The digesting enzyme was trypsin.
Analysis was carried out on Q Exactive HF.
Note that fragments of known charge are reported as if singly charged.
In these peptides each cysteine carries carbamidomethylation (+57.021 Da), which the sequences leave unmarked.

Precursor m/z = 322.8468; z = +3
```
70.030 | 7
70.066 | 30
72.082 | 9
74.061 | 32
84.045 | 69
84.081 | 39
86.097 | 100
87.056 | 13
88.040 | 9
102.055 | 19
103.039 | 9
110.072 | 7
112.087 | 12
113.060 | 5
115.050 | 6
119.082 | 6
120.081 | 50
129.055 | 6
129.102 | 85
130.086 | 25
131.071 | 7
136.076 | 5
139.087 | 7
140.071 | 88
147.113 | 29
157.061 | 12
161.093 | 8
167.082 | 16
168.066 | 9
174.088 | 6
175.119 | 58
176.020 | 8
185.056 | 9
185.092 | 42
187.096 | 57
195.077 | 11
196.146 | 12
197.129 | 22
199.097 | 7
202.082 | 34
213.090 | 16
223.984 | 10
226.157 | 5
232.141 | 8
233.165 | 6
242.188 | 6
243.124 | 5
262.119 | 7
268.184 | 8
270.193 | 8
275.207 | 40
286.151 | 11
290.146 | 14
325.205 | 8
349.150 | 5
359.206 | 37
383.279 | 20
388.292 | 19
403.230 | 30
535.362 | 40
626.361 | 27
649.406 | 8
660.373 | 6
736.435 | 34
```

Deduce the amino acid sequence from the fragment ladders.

Precursor record: m/z 322.8468 | charge 3+ | neutral mass 965.519 Da.

Starting from water plus a proton (19.018), the y series reads from the C-terminus:
y1 147.113: +128.095 = K
y2 275.207: +128.094 = K
y3 388.292: +113.085 = L/I
y4 535.362: +147.070 = F
y5 649.406: +114.044 = N
y6 736.435: +87.029 = S
Subtract the last y ion from the whole peptide (MH+): 230.09 = maybe E + T, or M + V; order not shown

Result: {230.09}SNFLKK, incomplete where a mass is shown. Mass does not tell L from I, so L stands for either.

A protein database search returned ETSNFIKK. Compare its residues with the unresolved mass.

The gap of 230.09 is ET, calculated 230.090.
The peptide's calculated mass is 965.518 Da.

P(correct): 0.99
Labelled peaks:
147.113 y1
74.061 y1 2+
275.207 y2
388.292 y3
535.362 y4
268.184 y4 2+
649.406 y5
325.205 y5 2+
736.435 y6
129.102 y1-H2O
130.086 y1-NH3
213.090 b2-H2O
102.055 a1
349.150 int SNF
84.045 imm E-H2O
84.081 imm K-NH3
86.097 imm L/I
87.056 imm N
120.081 imm F